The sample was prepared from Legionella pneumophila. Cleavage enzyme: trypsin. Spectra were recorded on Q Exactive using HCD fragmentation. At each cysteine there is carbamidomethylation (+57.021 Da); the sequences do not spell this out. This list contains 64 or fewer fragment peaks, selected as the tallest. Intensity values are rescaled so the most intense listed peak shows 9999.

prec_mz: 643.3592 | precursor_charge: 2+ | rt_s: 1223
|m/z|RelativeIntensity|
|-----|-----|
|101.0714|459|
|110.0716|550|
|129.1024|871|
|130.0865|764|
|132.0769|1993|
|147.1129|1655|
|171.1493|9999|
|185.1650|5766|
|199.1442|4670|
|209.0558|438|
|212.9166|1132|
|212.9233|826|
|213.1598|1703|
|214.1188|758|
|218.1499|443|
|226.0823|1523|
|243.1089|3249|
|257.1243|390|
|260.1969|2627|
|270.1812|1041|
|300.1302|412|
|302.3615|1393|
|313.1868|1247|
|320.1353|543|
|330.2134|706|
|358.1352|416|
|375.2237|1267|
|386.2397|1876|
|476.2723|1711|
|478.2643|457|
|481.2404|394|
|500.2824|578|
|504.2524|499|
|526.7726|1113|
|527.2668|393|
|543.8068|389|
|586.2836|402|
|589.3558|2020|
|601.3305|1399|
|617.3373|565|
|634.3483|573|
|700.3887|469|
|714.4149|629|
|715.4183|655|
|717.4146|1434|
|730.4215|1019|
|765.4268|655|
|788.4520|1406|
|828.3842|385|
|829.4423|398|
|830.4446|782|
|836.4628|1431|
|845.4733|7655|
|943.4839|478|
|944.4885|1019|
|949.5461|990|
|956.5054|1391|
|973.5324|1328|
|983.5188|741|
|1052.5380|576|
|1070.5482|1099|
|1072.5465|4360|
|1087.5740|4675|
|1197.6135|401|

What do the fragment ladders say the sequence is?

Precursor m/z 643.3592, charge 2+, neutral mass 1284.704 Da.

Here is the y series, read from the C-terminus and starting from water plus a proton (19.018):
y1 147.1129: +128.0951 = K
y2 260.1969: +113.0840 = L/I
y3 375.2237: +115.0268 = D
y4 476.2723: +101.0486 = T
y5 589.3558: +113.0835 = L/I
y6 717.4146: +128.0588 = Q
y7 788.4520: +71.0374 = A
y8 845.4733: +57.0213 = G
y9 973.5324: +128.0591 = Q
y10 1087.5740: +114.0416 = N
Between the last y ion and the whole peptide (MH+): 198.14 = a gap consistent with V + V

b series (read from the N-terminus; start 1.007, a proton):
b2 199.1442: +198.1369 = a gap consistent with V + V
b3 313.1868: +114.0426 = N

From these steps alone: [gap 198.1369]NQGAQLTDLK. L is written for L/I.

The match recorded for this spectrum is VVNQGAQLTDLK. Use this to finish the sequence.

Gap 198.1369 -> VV (198.137)
Peptide mass: 1284.704 Da (calculated).

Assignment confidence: secure
What each peak is: 101.0714 (Q immonium), 129.1024 (y1-H2O), 130.0865 (y1-NH3), 147.1129 (y1), 171.1493 (a2), 199.1442 (b2), 214.1188 (int. VN), 243.1089 (int. NQ), 257.1243 (int. QGA), 260.1969 (y2), 300.1302 (int. NQG), 313.1868 (b3), 375.2237 (y3), 476.2723 (y4), 478.2643 (y9-H2O(2+)), 481.2404 (b5-NH3), 589.3558 (y5), 634.3483 (parent-H2O(2+)), 700.3887 (y6-NH3), 717.4146 (y6), 788.4520 (y7), 845.4733 (y8), 956.5054 (y9-NH3), 973.5324 (y9), 1070.5482 (y10-NH3), 1087.5740 (y10)